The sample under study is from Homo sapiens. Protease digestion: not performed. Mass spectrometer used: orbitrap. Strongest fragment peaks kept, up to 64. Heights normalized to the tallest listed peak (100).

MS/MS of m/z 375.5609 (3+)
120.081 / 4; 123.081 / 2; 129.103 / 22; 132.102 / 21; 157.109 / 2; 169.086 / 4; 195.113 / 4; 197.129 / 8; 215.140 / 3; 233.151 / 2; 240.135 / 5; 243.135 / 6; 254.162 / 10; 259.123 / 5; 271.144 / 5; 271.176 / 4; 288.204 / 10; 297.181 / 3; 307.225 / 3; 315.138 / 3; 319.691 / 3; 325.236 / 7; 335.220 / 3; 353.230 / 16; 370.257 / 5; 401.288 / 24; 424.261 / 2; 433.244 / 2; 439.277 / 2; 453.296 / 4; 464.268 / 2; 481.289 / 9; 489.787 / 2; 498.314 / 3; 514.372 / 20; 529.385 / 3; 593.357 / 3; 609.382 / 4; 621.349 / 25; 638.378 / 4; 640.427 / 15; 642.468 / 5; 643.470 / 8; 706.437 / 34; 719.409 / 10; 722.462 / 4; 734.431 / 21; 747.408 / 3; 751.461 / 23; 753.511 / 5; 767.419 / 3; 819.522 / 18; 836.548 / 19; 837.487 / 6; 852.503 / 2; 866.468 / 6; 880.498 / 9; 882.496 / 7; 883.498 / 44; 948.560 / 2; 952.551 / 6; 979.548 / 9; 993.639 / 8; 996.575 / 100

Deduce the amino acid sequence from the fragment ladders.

A precursor at m/z 375.5609 with charge 3+ means a neutral mass of 1123.661 Da.

y ladder, starting at 19.018 for water plus a proton, read from the C-terminus:
y1 132.102: +113.084 = L/I
y2 233.151: +101.049 = T
y(n) 996.575: +763.424 = an unread stretch
Remaining mass between the last y ion and MH+: 128.09 = K

Reading the b ions from the N-terminus, with a proton (1.007) as the start:
b(n) 453.296: +452.289 = an unread stretch
b(n) 609.382: +156.086 = R
b(n) 706.437: +97.055 = P
Step from the last b ion to MH+ less water: 400.22 = an unread stretch

Joining the ladders at b 453.296 and y 996.575: 324.20 = an unread stretch
Joining the ladders at b 706.437 and y 233.151: 186.09 = W

So far the sequence reads K<gap 324.20>RPWTL, with masses in place of the unread parts. Read L as L or I.

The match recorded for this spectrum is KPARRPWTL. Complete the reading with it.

- PAR: calculated 324.191, observed 324.20
Its calculated mass is 1123.661 Da, and the precursor gives 1123.661.

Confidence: high, 99%
Assigned peaks:
132.102  y1
233.151  y2
996.575  y8
453.296  b4
609.382  b5
706.437  b6
215.140  y2-H2O
882.496  y7-NH3
979.548  y8-NH3
489.787  y8-H2O^2
Looks chimeric with: RPVQKLIRL, charge 3, m/z 374.92; its peaks: b2 254.162, y2 288.204, b3 353.230, y3 401.288, b4 481.289, y4 514.372, y5 642.468